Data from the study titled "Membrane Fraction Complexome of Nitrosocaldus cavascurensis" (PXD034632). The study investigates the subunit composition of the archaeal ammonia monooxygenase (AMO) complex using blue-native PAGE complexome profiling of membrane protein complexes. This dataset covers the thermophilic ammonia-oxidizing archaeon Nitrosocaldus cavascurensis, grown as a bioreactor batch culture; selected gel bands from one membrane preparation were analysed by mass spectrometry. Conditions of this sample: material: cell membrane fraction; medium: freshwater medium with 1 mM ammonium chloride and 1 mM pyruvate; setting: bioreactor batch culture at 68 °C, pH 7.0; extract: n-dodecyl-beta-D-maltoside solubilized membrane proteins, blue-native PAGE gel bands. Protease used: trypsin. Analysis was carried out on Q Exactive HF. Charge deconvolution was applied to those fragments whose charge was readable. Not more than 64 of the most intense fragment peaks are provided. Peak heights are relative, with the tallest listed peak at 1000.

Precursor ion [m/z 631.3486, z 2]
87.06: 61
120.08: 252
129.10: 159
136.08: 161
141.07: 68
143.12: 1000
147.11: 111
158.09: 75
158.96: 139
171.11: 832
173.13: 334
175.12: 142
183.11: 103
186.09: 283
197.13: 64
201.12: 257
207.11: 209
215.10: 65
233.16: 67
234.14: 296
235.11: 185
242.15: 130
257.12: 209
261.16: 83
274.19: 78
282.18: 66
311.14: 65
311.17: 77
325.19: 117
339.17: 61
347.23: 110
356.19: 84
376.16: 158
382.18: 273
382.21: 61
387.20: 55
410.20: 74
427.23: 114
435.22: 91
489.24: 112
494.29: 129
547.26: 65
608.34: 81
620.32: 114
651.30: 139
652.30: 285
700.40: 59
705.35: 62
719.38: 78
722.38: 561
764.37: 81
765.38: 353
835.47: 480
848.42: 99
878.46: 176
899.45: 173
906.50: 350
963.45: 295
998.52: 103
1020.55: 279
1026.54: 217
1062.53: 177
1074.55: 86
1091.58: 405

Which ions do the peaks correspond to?
147.11 (y1 +K), 234.14 (y2 +S), 347.23 (y3 +I), 494.29 (y4 +F), 608.34 (y5 +N), 722.38 (y6 +N), 835.47 (y7 +I), 906.50 (y8 +A), 1020.55 (y9 +N), 1091.58 (y10 +A), 171.11 (b2 +AV), 242.15 (b3 +A), 356.19 (b4 +N), 427.23 (b5 +A), 129.10 (y1-H2O), 705.35 (y6-NH3), 1074.55 (y10-NH3), 339.17 (b4-NH3), 410.20 (b5-NH3), 143.12 (a2), 158.09 (internal AN-CO), 173.13 (internal IS-CO), 183.11 (internal IS-H2O), 186.09 (internal AN), 201.12 (internal IS), 233.16 (internal FI-CO), 257.12 (internal ANA), 261.16 (internal FI), 376.16 (internal NNF), 489.24 (internal INNF), 87.06 (imm N), 120.08 (imm F)

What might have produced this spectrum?
AVANAINNFISK
Match confidence: very strong, 99%
Runners-up: none

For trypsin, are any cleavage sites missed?
No.

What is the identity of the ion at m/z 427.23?
The ion b5 gives the peak at m/z 427.23; it corresponds to the first 5 residues (AVANA), charge 1+.

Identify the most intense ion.
The peak at m/z 143.12 comes from a2, that is, the first 2 residues (AV), charge 1+, minus CO.

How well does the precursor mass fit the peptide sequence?
We calculate m/z 631.3486, so the error is 0.0 ppm.